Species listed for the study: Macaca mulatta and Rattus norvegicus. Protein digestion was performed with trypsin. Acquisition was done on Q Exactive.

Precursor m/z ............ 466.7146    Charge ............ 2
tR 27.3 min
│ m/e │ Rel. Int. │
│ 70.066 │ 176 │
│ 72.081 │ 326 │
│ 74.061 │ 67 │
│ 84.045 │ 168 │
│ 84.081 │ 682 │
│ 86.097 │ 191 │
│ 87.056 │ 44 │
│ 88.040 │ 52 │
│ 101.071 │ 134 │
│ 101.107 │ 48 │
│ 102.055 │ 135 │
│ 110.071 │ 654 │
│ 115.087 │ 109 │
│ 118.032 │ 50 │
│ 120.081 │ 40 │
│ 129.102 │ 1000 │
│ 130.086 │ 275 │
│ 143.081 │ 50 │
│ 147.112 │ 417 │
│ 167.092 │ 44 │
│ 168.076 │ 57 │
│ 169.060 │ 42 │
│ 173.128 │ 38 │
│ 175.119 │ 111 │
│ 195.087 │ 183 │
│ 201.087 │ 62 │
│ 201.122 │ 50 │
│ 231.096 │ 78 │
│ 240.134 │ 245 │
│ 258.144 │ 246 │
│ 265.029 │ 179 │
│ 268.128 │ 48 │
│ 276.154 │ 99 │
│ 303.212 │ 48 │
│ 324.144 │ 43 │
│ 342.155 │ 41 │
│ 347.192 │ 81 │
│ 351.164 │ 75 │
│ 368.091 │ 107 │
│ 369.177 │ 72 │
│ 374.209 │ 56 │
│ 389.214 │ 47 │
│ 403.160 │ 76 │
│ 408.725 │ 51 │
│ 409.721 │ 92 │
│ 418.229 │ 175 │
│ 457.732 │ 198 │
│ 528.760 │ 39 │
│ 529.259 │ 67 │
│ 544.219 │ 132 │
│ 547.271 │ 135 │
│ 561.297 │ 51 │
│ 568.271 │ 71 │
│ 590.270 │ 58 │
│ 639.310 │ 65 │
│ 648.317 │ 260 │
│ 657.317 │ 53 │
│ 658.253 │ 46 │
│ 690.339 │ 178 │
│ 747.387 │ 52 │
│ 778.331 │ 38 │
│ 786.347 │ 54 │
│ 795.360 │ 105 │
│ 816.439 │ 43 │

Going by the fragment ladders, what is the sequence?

The uncharged mass of the precursor at m/z 466.7146 (2+) is 931.415 Da.

y series, C-terminal residue first, counted from water plus a proton (19.018):
y1 147.112: +128.094 = K
y3 389.214: +242.102 = possibly N + Q
y ion 795.360: +406.146 = residues not identified by this step
From the final y ion to the full peptide (MH+): 137.06 = H

Here is the b series, read from the N-terminus and starting from a proton (1.007):
b2 195.087: +194.080 = possibly G + H
b3 342.155: +147.068 = F
b ion 658.253: +316.098 = residues not identified by this step
The last b ion falls 256.16 short of MH+ minus water, which corresponds to possibly K + Q

Across the two ladders, b 195.087 to the complement of y 795.360: 57.02 = G
Across the two ladders, b 342.155 to the complement of y 389.214: 202.06 = possibly A + M, or D + S
Across the two ladders, b 658.253 to the complement of y 389.214: 114.04 = N
Across the two ladders, b 658.253 to the complement of y 147.112: 128.06 = Q

These singly charged ions give only part of the sequence: HGF<gap 202.06>NQK.

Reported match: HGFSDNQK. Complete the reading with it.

- SD: calculated 202.059, observed 202.06
Peptide mass: 931.415 Da (calculated).

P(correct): 99%
Marked peaks:
129.102 → y1-H2O
84.081 → imm(K-NH3)
110.071 → imm(H)
147.112 → y1
130.086 → y1-NH3
258.144 → y2-NH3
195.087 → b2
84.045 → imm(Q-NH3)
101.071 → imm(Q)
795.360 → y7
88.040 → imm(D)
101.107 → imm(K)
389.214 → y3
658.253 → b6
87.056 → imm(N)
167.092 → a2
324.144 → b3-H2O
342.155 → b3
120.081 → imm(F)
778.331 → y7-NH3
Probably co-isolated: QGVTEAAEK [z=2] - y2 276.154, y3 347.192, y4 418.229, y5 547.271, y6 648.317, b7 657.317, y7 747.387